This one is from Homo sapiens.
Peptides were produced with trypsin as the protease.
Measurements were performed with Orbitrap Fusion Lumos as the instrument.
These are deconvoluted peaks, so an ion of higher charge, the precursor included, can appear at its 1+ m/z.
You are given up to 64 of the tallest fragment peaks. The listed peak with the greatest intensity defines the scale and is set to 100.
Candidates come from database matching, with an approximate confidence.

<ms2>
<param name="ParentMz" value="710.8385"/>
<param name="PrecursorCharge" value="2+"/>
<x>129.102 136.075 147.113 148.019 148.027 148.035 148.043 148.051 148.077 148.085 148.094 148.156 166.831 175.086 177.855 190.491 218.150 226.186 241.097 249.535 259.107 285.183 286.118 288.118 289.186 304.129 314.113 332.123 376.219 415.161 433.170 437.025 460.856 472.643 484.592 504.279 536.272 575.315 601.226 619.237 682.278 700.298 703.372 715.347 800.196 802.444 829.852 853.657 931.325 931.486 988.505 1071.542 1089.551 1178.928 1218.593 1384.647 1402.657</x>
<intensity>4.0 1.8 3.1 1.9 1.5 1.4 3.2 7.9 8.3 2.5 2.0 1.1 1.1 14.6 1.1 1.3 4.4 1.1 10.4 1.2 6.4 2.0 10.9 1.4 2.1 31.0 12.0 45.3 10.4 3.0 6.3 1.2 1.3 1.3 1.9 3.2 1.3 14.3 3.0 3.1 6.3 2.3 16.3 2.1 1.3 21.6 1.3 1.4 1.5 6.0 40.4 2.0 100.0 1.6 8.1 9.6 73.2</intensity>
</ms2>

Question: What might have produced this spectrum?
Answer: W(+15.99)ETGEVQAQSAAK, highly likely, 90%

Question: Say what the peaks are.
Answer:
- y1-H2O, 129.102
- y1, 147.113
- a1, 175.086
- y2, 218.150
- internal-ETG, 288.118
- y3, 289.186
- a2, 304.129
- b2-H2O, 314.113
- b2, 332.123
- y4, 376.219
- b3-H2O, 415.161
- b3, 433.170
- y5, 504.279
- y11-H2O(2+), 536.272
- y6, 575.315
- b5-H2O, 601.226
- b5, 619.237
- b6-H2O, 700.298
- y7, 703.372
- y8, 802.444
- y9, 931.486
- y10, 988.505
- y11-H2O, 1071.542
- y11, 1089.551
- y12, 1218.593

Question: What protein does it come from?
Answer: Lymphocyte-specific protein 1 (LSP1, P33241), residues 267 to 279.

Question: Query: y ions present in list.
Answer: y1, y2, y3, y4, y5, y6, y7, y8, y9, y10, y11 and y12.

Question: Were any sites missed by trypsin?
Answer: Missed sites: 0.

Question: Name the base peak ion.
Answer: The signal at m/z 1089.551 is annotated y11: the last 11 residues (TGEVQAQSAAK), charge 1+.